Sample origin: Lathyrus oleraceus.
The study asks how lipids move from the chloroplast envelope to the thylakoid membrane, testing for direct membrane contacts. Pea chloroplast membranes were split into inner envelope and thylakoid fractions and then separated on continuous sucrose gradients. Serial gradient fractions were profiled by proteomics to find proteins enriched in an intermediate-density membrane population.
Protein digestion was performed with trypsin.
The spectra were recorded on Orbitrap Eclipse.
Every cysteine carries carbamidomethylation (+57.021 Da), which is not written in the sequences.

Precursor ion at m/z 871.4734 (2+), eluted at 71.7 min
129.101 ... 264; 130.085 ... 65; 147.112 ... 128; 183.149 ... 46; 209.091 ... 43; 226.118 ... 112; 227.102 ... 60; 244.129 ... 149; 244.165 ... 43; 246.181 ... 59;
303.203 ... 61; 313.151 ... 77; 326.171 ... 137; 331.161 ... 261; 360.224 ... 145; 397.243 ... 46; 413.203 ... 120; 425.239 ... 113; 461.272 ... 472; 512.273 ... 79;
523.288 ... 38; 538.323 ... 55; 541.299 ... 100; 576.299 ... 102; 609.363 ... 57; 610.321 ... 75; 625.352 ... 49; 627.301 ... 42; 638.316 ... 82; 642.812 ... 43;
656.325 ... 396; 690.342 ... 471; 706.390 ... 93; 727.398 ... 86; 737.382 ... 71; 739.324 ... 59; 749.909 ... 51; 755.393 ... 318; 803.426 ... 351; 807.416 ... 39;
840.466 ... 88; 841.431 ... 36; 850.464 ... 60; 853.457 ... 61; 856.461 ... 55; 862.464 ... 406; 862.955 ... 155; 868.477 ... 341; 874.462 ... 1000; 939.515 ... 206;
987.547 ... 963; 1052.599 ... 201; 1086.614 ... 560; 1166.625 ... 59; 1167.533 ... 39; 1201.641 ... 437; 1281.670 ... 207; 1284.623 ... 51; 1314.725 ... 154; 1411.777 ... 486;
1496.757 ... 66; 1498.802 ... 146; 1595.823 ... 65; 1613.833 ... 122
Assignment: KDSPLDVIAINDTGGVK
Chance of being right: 0.99
Alternative assignments: none close
Modified residues: none
Error: +3.7 ppm
Bonds covered: 16 of 16
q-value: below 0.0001
Precursor neutral mass: 1740.932 Da
Order not fixed by the main ion series: none
Annotated peaks: 874.462: y9, 987.547: y10, 1086.614: y11, 1411.777: y14, 461.272: y5, 690.342: y7, 1201.641: y12, 862.464: parent-H2O^2, 656.325: b6, 803.426: y8, 868.477: b8, 755.393: b7, 129.101: y1-H2O, 331.161: b3, 1281.670: b12, 939.515: b9, 1052.599: b10, 862.955: parent-NH3^2, 1314.725: y13, 244.129: b2, 1498.802: y15, 360.224: y4, 326.171: internal PLD, 147.112: y1, 1613.833: y16, 413.203: internal DSPL, 425.239: internal PLDV, 226.118: b2-H2O, 576.299: y6, 541.299: b5, 706.390: y14^2, 727.398: a7, 638.316: b6-H2O, 313.151: b3-H2O, 737.382: b7-H2O, 1496.757: b15, 1595.823: b16, 130.085: y1-NH3, 303.203: y3, 850.464: b8-H2O, 227.102: b2-NH3, 246.181: y2, 609.363: internal PLDVIA, 538.323: internal PLDVI, 749.909: y15^2, 807.416: y16^2, 523.288: b5-H2O